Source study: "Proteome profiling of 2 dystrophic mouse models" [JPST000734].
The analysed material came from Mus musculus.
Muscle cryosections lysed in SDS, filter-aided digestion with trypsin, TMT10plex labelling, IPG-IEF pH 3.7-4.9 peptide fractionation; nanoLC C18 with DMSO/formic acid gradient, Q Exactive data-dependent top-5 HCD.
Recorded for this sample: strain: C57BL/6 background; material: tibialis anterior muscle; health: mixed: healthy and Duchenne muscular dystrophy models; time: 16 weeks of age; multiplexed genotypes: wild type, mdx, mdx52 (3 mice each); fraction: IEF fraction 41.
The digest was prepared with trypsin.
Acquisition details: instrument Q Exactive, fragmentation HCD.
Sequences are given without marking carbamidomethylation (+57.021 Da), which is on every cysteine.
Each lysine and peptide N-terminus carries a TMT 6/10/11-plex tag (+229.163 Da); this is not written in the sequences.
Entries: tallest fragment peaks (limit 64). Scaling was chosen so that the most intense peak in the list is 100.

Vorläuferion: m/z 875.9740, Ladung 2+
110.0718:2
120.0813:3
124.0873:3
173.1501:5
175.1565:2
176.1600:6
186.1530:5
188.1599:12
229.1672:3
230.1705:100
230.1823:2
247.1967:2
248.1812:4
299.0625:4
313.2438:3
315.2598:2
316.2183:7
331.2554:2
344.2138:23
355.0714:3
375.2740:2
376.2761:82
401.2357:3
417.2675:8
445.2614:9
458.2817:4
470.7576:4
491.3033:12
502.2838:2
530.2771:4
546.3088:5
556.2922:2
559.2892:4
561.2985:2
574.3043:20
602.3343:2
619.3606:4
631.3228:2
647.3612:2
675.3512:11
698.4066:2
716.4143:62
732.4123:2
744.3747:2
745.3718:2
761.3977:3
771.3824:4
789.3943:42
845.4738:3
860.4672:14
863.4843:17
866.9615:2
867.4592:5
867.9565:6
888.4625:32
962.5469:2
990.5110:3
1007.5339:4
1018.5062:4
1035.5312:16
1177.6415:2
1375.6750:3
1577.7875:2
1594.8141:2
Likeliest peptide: NTETNVFPQDK
Probability correct: 99%
Could also be: none
Modifications: only the fixed ones
Monoisotopic mass: 1749.9303 Da
Precursor error: +1.8 ppm
Protein: Leukemia inhibitory factor receptor (Lifr, P42703)
Protein positions: 244-254
Residues the ladder does not order: none
Interpreted peaks: imm F at 120.08, intact tag at 230.17, a1 at 316.22, b1 at 344.21, y1 at 376.28, a2 at 417.27, b2 at 445.26, y2 at 491.30, a3 at 546.31, b3-H2O at 556.29, b3 at 574.30, y3-NH3 at 602.33, y3 at 619.36, a4 at 647.36, b4 at 675.35, y4-H2O at 698.41, y4 at 716.41, a5 at 761.40, b5-H2O at 771.38, b5 at 789.39, y5-H2O at 845.47, a6 at 860.47, y5 at 863.48, prec-H2O^2+ at 866.96, prec-NH3^2+ at 867.46, prec-NH3^2+ isotope at 867.96, b6 at 888.46, y6 at 962.55, a7 at 1007.53, b7-NH3 at 1018.51, b7 at 1035.53, y8 at 1177.64, b10 at 1375.68